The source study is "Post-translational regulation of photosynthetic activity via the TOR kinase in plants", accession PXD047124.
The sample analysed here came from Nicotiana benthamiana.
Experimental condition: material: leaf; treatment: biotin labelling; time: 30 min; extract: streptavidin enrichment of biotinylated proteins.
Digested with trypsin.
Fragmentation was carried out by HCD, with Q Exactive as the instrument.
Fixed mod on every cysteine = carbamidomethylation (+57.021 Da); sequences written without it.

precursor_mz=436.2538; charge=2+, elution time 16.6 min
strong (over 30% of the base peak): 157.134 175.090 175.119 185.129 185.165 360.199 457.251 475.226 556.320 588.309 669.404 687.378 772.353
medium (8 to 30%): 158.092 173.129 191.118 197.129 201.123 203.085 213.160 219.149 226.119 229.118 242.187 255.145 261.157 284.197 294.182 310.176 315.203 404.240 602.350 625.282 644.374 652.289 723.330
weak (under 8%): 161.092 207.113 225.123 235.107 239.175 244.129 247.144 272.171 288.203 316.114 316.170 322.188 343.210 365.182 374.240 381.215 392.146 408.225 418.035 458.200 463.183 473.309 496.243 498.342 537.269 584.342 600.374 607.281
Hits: {"ALVIDGQR": 0.99}
Modifications: none
Chemical formula: C37H66N12O12
Mass error: +0.8 ppm
Bond coverage: 5 of 7
Observed mass: 870.493 Da
Residues whose order the peaks leave open: A1-L2, G6-Q7
Peak labels:
  157.134 a2
  158.092 y1-NH3
  175.119 y1
  185.129 b2
  185.165 int(LV-CO)
  201.123 int(ID-CO)
  213.160 int(LV)
  229.118 int(ID)
  284.197 b3
  360.199 y3
  458.200 y4-NH3
  475.226 y4
  588.309 y5
  687.378 y6